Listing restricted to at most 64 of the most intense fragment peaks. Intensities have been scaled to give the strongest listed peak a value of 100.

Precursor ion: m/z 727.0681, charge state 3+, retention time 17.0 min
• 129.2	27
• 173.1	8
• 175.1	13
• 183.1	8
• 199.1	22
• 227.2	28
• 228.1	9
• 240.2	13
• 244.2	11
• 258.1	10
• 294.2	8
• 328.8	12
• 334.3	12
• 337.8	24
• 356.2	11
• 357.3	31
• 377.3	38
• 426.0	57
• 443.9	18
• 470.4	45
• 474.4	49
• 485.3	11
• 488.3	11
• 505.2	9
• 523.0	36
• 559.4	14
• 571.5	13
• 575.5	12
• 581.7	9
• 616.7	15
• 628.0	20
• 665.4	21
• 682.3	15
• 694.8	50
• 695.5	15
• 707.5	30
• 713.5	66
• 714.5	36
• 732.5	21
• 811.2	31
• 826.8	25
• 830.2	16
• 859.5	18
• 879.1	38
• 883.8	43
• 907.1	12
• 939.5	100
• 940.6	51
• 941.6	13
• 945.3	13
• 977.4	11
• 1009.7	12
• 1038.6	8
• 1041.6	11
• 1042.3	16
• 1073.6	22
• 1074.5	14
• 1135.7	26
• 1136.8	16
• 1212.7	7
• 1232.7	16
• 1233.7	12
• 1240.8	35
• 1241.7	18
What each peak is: y1 at 175.1; y7 at 713.5; y7^2 at 357.3; y9 at 939.5; y10 at 1038.6; y11 at 1135.7; y12 at 1232.7; y13^2 at 665.4; y16^2 at 811.2; b5 at 559.4; b6^2 at 328.8; b7^2 at 377.3; b8^2 at 426.0; b9^2 at 474.4; b10^2 at 523.0; b11^2 at 571.5; b12 at 1240.8; y7-H2O at 695.5; a12 at 1212.7; y7 isotope at 714.5; y9 isotope at 940.6; y11 isotope at 1136.8; y12 isotope at 1233.7; b12 isotope at 1241.7
Proposed sequence: LKSTEPPPPPPVPEPANAGKR [firm]
PTMs: none
Elemental formula: C98H159N27O29
Explained intensity: 50%
Backbone bonds with an ion: 10 of 20
Order taken from the database: L1-E5, P13-E14, P15-K20

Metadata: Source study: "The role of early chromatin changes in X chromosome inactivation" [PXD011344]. Material from Mus musculus was analysed. Sample conditions: strain: TX1072 female embryonic stem cell line or derived clone; material: embryonic stem cell nuclear extract; extract: anti-FLAG immunoprecipitation, on-bead digest. The protein sample was treated with trypsin for digestion. Fragmentation: HCD; instrument: Orbitrap Fusion. MS2 resolution: low (0.5 m/z tolerance).